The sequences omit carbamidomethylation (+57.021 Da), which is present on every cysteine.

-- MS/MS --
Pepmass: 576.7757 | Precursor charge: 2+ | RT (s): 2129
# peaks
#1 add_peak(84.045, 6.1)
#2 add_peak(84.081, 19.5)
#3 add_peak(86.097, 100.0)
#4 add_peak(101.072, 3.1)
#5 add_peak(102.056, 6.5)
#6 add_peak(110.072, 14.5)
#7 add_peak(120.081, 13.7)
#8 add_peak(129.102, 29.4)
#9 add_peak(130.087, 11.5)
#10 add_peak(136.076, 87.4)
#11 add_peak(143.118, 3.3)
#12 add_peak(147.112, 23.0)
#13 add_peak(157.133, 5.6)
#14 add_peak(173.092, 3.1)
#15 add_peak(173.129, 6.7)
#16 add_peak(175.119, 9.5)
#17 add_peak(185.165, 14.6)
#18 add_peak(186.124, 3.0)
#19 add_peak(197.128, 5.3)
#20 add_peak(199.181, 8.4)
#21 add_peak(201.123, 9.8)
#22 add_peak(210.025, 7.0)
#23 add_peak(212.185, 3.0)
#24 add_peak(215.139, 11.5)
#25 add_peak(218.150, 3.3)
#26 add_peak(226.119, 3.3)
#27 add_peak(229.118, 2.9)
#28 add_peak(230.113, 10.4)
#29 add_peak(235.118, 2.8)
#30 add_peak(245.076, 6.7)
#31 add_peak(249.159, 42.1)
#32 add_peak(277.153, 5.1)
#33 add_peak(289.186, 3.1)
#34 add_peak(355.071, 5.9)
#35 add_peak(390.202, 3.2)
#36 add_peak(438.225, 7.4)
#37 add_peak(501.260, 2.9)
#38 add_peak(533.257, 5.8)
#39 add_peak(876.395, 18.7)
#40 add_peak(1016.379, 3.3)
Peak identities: 147.112 y1 +K, 218.150 y2 +A, 289.186 y3 +A, 533.257 y5 +DE, 876.395 y8 +DEV, 277.153 b2 +YL, 129.102 y1-H2O, 130.087 y1-NH3, 201.123 y2-NH3, 249.159 a2, 229.118 LD internal, 245.076 DE internal, 84.045 immonium E-H2O, 84.081 immonium K-NH3, 86.097 immonium L/I, 102.056 immonium E, 136.076 immonium Y
Peptide candidates: {"YLDEVDEAAK": "99%"}
Molecular formula: C50H77N11O20
Error: +1.9 ppm
Explained intensity: 72%
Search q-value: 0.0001

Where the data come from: The proteins were cleaved with trypsin. Data were collected on Q Exactive HF.